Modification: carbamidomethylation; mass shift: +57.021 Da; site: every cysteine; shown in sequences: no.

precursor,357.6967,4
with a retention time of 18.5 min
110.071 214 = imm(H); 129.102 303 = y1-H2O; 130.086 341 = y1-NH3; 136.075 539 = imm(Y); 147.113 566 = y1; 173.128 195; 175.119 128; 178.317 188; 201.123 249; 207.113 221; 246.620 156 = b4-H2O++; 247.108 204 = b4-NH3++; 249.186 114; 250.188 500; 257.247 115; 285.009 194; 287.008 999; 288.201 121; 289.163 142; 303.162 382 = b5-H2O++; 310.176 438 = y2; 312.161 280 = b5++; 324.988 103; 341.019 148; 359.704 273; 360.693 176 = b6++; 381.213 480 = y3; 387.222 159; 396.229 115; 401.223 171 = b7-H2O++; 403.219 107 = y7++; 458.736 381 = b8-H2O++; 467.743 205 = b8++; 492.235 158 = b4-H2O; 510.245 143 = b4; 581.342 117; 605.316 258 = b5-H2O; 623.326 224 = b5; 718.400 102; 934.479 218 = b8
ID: ESHRLPVDIAYK (99%)
Chemical formula: C64H102N18O19
Calculated mass: 1426.7569 Da
Precursor mass error: +0.6 ppm
Share of listed intensity explained: 59%
Bonds covered: 7 of 11
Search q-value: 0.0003
Observed mass: 1426.758 Da
Order not fixed by the main ion series: E1-R4, V7-D8

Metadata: The peptides result from digestion with trypsin. Spectra from Q Exactive.